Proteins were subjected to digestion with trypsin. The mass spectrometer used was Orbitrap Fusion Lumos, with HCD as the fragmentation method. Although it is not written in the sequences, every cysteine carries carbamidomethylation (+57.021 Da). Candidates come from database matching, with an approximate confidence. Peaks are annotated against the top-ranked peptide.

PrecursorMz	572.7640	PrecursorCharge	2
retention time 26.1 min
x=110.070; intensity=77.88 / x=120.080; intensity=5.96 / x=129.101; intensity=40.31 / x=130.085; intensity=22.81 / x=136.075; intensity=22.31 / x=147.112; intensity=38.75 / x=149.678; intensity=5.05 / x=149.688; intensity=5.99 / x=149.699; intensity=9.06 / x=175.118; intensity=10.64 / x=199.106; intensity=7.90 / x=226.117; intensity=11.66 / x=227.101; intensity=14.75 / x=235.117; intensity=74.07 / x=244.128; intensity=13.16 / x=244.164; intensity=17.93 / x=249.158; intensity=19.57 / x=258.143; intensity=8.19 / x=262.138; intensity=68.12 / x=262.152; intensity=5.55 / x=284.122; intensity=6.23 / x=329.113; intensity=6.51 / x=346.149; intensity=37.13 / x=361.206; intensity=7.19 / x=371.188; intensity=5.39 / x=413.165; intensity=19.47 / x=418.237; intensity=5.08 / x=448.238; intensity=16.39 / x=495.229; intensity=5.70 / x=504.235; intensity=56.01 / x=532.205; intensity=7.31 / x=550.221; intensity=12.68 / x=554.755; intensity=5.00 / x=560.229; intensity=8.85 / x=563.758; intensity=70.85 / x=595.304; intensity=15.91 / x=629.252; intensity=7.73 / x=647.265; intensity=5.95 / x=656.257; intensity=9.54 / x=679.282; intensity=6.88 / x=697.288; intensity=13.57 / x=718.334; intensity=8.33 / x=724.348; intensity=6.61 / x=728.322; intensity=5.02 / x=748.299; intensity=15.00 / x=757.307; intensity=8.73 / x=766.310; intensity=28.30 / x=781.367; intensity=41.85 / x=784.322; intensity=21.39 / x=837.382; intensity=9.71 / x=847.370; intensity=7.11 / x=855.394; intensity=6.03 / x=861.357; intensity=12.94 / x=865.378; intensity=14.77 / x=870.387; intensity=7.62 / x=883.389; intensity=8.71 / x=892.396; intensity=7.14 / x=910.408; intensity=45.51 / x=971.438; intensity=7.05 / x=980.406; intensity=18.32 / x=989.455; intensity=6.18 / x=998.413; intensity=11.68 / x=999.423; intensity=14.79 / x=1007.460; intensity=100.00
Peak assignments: y1 = 147.112 | y2 = 262.138 | y3 = 361.206 | y4 = 448.238 | y5 = 595.304 | y6 = 724.348 | y7 = 781.367 | y8 = 910.408 | y9 = 1007.460 | y9(2+) = 504.235 | b2 = 235.117 | b5 = 550.221 | b6 = 697.288 | b7 = 784.322 | b8 = 883.389 | b9 = 998.413 | y1-H2O = 129.101 | y1-NH3 = 130.085 | y2-H2O = 244.128 | y8-H2O = 892.396 | y9-H2O = 989.455 | y9-H2O(2+) = 495.229 | b3-H2O = 346.149 | b6-H2O = 679.282 | b7-H2O = 766.310 | b8-H2O = 865.378 | b9-H2O = 980.406 | a8 = 855.394 | prec-H2O(2+) = 563.758 | int. PE-CO = 199.106 | int. PE = 227.101 | int. PEG = 284.122 | int. PEGE = 413.165 | int. PEGEF = 560.229 | int. PEGEFS = 647.265 | imm. H = 110.070 | imm. F = 120.080
Assignment: HPEGEFSVDK
Confidence in the match: almost certain, 99%
Lower-ranked matches: none found
Formula: C50H73N13O18
Theoretical neutral mass: 1143.5197 Da
Precursor mass error: -5.4 ppm
Observed mass: 1143.513 Da
Stretches of unproven order: none